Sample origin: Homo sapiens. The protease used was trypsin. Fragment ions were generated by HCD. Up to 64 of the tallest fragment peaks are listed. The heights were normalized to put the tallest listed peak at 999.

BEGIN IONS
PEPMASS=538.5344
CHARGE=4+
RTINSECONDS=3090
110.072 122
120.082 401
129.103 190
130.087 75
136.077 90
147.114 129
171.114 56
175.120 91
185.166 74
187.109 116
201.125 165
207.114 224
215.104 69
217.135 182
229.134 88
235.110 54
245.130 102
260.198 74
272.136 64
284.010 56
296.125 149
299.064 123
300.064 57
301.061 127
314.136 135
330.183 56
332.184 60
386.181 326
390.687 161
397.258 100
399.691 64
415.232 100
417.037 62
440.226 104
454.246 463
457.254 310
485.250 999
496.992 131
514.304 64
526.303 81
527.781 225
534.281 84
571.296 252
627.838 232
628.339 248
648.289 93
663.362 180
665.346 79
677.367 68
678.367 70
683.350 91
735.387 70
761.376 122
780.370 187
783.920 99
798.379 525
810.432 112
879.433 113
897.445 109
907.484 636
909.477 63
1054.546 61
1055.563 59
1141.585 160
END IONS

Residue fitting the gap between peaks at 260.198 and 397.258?
Gap of 137.060 observed, consistent with residue mass 137.059 for histidine (H).

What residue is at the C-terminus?
Lysine (K).

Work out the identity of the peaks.
110.072 Imm-H; 120.082 Imm-F; 129.103 y1-H2O; 130.087 y1-NH3; 147.114 y1; 187.109 internal-DV-CO; 201.125 internal-LS; 207.114 internal-SF-CO; 215.104 internal-DV; 217.135 internal-FP-CO; 235.110 internal-SF; 245.130 internal-FP; 260.198 y2; 272.136 b2; 296.125 internal-PTD-H2O; 314.136 internal-PTD; 332.184 y5²⁺; 386.181 b3; 390.687 b7-H2O²⁺; 397.258 y3; 399.691 b7²⁺; 440.226 b8-H2O²⁺; 454.246 y7²⁺; 457.254 a4; 485.250 b4; 526.303 y4; 527.781 y8²⁺; 534.281 precursor-NH3⁴⁺; 571.296 y9²⁺; 627.838 y10²⁺; 628.339 y10²⁺ isotope; 648.289 internal-PFHEH; 663.362 y5; 665.346 b6-H2O; 677.367 y11²⁺; 683.350 b6; 761.376 internal-PFHEHL; 780.370 b7-H2O; 798.379 b7; 810.432 y6; 879.433 b8-H2O; 897.445 b8; 907.484 y7; 1054.546 y8; 1141.585 y9

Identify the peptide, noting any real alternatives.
{"DRNVPTDVLSFPFHEHLK": 0.99}

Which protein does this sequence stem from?
Endoribonuclease YbeY (YBEY, P58557), residues 56 to 73.